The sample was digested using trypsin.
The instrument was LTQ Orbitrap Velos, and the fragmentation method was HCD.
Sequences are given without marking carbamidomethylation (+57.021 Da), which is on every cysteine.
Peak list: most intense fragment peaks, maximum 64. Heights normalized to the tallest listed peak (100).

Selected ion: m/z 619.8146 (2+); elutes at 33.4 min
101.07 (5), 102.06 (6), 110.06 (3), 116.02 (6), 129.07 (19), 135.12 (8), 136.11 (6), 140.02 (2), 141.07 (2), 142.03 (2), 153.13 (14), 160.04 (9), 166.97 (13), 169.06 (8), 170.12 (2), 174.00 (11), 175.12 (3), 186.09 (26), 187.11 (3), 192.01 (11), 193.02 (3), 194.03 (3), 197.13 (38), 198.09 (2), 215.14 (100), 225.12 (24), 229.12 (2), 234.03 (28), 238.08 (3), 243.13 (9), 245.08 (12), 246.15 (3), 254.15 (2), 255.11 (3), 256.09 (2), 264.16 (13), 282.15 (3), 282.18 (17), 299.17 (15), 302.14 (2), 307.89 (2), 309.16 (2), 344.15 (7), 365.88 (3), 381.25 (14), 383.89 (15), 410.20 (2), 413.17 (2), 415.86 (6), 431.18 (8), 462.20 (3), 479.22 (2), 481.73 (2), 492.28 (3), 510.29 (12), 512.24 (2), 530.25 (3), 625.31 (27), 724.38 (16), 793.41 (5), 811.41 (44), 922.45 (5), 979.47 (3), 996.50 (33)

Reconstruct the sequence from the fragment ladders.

The precursor, m/z 619.8146 with charge state 2+, has neutral mass 1237.615 Da.

The y ions, taken from the C-terminus, build up from water plus a proton (19.018):
y1 153.13: +134.11 = K(+6.02)
y2 282.18: +129.05 = E
y3 381.25: +99.07 = V
y4 510.29: +129.04 = E
y5 625.31: +115.02 = D
y6 724.38: +99.07 = V
y7 811.41: +87.03 = S
y9 996.50: +185.09 = a gap consistent with A + N, or G + Q
Step from the last y ion to MH+: 242.12 = a gap consistent with E + L/I, or K + N

Result: (242.12 Da)(185.09 Da)SVDEVEK[Label:13C(6)], incomplete where a mass is shown.

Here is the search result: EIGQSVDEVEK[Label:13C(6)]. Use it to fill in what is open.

242.12 Da is EI, whose residues add up to 242.127.
185.09 Da is GQ, whose residues add up to 185.080.
The peptide's calculated mass is 1237.613 Da.

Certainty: confident
Fragment matches: 215.14 -> a2; 811.41 -> y7; 996.50 -> y9; 625.31 -> y5; 186.09 -> GQ internal; 225.12 -> b2-H2O; 282.18 -> y2; 724.38 -> y6; 299.17 -> IGQ internal; 381.25 -> y3; 153.13 -> y1; 264.16 -> y2-H2O; 510.29 -> y4; 245.08 -> DE internal; 243.13 -> b2; 135.12 -> y1-H2O; 431.18 -> SVDE internal; 344.15 -> VDE internal; 102.06 -> a1; 136.11 -> y1-NH3; 922.45 -> y8-NH3; 101.07 -> immonium Q; 282.15 -> b3-H2O; 979.47 -> y9-NH3; 492.28 -> y4-H2O; 187.11 -> SV internal; 410.20 -> b4-H2O; 302.14 -> SVD internal; 229.12 -> EV internal